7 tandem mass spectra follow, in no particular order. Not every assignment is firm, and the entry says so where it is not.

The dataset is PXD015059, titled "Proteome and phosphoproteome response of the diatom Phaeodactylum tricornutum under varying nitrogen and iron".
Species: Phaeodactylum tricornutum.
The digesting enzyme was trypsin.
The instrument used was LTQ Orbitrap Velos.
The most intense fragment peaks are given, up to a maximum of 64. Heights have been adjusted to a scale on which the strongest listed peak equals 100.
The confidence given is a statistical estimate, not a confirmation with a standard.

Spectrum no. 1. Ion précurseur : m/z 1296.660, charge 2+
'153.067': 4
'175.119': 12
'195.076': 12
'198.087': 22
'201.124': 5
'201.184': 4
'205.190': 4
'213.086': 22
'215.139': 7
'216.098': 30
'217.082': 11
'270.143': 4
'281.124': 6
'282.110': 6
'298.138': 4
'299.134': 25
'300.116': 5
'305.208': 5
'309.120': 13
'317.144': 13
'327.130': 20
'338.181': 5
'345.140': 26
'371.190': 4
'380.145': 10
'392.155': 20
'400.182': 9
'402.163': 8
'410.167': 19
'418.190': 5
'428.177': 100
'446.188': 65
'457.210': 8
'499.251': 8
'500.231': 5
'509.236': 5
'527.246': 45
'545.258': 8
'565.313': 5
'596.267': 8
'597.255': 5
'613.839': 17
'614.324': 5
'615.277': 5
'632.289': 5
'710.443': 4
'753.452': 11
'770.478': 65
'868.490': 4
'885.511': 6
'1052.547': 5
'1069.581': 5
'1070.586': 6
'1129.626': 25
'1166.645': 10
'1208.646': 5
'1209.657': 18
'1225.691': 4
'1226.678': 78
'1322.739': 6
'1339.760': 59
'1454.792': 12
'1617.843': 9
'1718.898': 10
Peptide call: (ac)-STNTVSEITYDLPPFDK(itraq8)YR
Confidence: near certain, 99%
Lower-ranked matches: -
Peak assignments: 428.18 b4-18, 1226.68 y7, 446.19 b4, 770.48 y3, 1339.76 y8, 527.25 b5-18, 216.10 int(TN), 345.14 b3, 1129.63 y6, 213.09 b2-18, 198.09 int(TN-18), 327.13 b3-18, 1209.66 y7-17, 317.14 a3, 175.12 y1, 1454.79 y9, 217.08 int(SE), 753.45 y3-17, 1718.90 y11, 380.15 int(TYD), 1617.84 y10, 457.21 int(PPFD), 545.26 b5, 215.14 int(IT), 1322.74 y8-17, 885.51 y4, 632.29 b6, 418.19 a4, 338.18 y2, 201.12 int(TV), 868.49 y4-17

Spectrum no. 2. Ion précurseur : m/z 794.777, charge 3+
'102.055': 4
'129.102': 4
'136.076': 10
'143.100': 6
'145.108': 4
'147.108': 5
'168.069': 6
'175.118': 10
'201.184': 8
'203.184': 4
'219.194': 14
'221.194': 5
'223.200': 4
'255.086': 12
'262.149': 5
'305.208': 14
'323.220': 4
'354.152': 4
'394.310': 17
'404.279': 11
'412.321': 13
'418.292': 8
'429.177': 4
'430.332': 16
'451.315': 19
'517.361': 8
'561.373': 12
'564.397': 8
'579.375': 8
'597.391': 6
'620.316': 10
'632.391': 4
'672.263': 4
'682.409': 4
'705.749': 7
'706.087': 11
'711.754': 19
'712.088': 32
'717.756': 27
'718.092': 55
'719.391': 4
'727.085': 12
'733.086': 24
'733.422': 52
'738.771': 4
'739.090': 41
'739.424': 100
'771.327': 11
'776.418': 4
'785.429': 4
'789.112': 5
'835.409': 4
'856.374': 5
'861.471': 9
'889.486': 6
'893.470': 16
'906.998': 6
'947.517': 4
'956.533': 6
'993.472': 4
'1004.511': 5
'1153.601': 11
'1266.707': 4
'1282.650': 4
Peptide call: (itraq8)-LYSLDAGEIINGLVFSPNR
Confidence: likely, 65%
Lower-ranked matches: -
Peak assignments: 1153.60 b8, 175.12 y1, 620.32 y5, 136.08 immonium Y, 418.29 b1, 889.49 y8, 719.39 y6, 1266.71 b9, 102.06 immonium E

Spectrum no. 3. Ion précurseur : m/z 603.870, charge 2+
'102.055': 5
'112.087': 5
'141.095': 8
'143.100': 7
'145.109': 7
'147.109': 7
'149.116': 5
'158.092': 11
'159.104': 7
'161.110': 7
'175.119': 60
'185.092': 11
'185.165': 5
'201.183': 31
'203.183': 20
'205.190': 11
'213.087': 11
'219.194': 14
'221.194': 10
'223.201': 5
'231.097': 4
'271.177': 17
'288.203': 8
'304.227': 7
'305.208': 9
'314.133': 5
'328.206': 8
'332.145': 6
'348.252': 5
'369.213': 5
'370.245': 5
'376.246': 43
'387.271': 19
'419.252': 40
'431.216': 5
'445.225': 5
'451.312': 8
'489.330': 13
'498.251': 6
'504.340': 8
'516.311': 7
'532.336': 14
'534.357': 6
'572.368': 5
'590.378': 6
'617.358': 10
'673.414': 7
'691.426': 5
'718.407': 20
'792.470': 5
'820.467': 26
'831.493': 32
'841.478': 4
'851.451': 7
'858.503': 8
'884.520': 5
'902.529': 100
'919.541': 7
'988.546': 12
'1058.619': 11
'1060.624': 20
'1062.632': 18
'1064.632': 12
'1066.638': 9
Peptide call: (itraq8)-ALTTEVIR
Confidence: near certain, 99%
Lower-ranked matches: -
Peak assignments: 175.12 y1, 376.25 b1, 831.49 y7, 820.47 b5, 718.41 y6, 387.27 y3, 271.18 y2-17, 489.33 b2, 158.09 y1-17, 617.36 y5, 288.20 y2, 673.41 b4-18, 516.31 y4, 919.54 b6, 590.38 b3, 332.15 int(TTE), 370.25 y3-17, 102.06 immonium E, 112.09 immonium R-17, 445.23 int(LTTE), 572.37 b3-18, 314.13 int(TTE-18), 691.43 b4, 792.47 a5, 348.25 a1

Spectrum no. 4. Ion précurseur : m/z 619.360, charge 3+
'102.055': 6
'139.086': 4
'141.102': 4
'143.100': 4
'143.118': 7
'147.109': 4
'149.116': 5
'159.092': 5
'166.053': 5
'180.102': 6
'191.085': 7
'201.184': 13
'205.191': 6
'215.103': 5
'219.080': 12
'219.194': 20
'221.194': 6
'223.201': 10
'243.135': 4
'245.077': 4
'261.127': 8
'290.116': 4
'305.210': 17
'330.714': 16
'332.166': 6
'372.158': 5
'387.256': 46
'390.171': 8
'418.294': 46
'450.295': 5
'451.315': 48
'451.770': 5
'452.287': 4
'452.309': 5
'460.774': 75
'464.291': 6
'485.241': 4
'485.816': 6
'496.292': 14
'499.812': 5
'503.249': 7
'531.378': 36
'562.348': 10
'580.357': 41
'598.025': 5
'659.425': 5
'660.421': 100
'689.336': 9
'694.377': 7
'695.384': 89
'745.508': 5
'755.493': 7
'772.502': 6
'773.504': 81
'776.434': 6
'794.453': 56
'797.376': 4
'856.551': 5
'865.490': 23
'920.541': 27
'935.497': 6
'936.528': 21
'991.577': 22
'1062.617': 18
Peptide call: (itraq8)-ILELM(ox)AAVDEK(itraq8)
Confidence: near certain, 99%
Lower-ranked matches: -
Peak assignments: 660.42 b3, 695.38 y3, 773.50 b4, 794.45 y4, 451.32 y1, 418.29 b1, 580.36 y2, 531.38 b2, 920.54 b5, 865.49 y5, 991.58 b6, 936.53 y6, 1062.62 b7, 305.21 tag ion, 219.08 int(M(ox)A), 562.35 y2-18, 390.17 int(ELM(ox)), 261.13 int(LM(ox)), 755.49 b4-18, 503.25 int(LELM(ox)), 191.09 int(M(ox)A-28), 102.06 immonium E, 598.03 parent-64(3+), 745.51 a4, 372.16 int(ELM(ox)-18), 215.10 int(VD), 243.14 int(LE), 245.08 int(DE), 290.12 int(M(ox)AA)

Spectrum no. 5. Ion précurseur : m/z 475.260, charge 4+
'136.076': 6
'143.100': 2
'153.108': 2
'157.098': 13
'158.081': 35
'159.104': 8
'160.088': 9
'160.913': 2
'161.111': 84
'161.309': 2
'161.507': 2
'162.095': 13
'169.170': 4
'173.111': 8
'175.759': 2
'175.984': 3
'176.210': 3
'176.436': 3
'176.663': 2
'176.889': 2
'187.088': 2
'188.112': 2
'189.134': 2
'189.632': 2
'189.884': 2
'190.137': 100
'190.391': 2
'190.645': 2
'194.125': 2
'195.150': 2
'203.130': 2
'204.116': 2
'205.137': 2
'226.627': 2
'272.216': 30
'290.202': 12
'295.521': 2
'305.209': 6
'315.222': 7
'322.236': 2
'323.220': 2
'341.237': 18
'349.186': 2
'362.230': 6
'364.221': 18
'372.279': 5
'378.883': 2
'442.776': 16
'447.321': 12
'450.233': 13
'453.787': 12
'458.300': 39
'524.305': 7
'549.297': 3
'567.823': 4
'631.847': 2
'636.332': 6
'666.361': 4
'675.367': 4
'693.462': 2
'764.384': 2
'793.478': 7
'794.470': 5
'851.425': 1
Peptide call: (itraq8)-M(ox)K(itraq8)YSQSVTSSR
Confidence: very likely, 90%
Lower-ranked matches: -
Peak assignments: 442.78 b2(2+), 450.23 y4, 524.31 b3(2+), 636.33 y6, 136.08 immonium Y, 305.21 tag ion, 666.36 b6-18(2+), 567.82 b4(2+), 675.37 b6(2+), 549.30 y5, 631.85 b5(2+), 764.38 y7, 349.19 y3, 851.43 y8

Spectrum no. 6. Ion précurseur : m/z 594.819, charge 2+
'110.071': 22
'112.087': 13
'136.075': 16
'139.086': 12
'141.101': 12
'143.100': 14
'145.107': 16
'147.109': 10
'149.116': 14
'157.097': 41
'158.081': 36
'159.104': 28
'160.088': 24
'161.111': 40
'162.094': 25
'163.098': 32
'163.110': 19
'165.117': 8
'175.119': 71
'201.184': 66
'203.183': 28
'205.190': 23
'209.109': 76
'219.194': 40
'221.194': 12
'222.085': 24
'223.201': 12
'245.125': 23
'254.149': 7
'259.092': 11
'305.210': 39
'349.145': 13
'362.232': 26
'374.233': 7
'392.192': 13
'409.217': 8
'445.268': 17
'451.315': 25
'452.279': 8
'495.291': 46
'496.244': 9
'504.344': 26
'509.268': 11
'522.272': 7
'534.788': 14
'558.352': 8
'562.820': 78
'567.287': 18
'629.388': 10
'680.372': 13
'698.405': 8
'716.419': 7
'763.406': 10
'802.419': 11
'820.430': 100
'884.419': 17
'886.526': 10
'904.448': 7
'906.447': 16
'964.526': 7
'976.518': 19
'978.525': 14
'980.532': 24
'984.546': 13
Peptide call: (itraq8)-GM(ox)IASFSR
Confidence: very likely, 90%
Lower-ranked matches: -
Peak assignments: 562.82 parent-64(2+), 175.12 y1, 305.21 tag ion, 362.23 b1, 245.13 y2-17, 567.29 y5, 445.27 b2-64, 112.09 immonium R-17, 392.19 y3-17, 680.37 y6, 509.27 b2, 629.39 b4-64, 763.41 y7-64, 496.24 y4, 409.22 y3, 558.35 b3-64, 716.42 b5-64

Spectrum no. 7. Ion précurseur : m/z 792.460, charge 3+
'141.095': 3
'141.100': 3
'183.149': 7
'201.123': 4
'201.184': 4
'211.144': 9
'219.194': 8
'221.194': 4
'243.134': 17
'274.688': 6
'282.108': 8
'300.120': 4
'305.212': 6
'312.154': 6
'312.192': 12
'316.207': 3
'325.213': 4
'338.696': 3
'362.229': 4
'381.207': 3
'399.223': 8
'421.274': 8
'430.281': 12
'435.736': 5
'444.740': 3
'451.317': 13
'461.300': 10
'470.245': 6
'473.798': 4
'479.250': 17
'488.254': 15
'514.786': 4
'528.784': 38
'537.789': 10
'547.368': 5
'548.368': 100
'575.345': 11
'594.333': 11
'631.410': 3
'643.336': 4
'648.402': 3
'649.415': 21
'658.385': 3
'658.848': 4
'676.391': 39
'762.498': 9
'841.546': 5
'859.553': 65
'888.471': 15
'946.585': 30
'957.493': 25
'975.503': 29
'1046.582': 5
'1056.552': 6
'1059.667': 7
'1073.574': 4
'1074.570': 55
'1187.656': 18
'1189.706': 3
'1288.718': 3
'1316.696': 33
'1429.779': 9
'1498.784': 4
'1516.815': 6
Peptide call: (itraq8)-GVNTPDSVLEISPLTPK(itraq8)
Confidence: near certain, 99%
Lower-ranked matches: -
Peak assignments: 548.37 y2, 859.55 y5, 1074.57 b8, 676.39 b4, 1316.70 b10, 946.59 y6, 975.50 b7, 957.49 b7-18, 649.42 y3, 1187.66 b9, 243.13 int(LE), 888.47 b6, 451.32 y1, 312.19 int(PLT), 430.28 y5(2+), 575.35 b3, 461.30 b2, 762.50 y4, 1429.78 b11, 211.14 int(PL), 282.11 int(PDS-18), 399.22 int(SPLT), 421.27 y5-18(2+), 1059.67 y7, 183.15 int(PL-28), 305.21 tag ion, 1056.55 b8-18, 274.69 y2(2+), 1516.82 b12, 1046.58 a8, 841.55 y5-18, 300.12 int(PDS), 325.21 y3(2+), 201.12 int(IS), 362.23 b1, 473.80 y6(2+), 316.21 y3-18(2+), 658.39 b4-18, 631.41 y3-18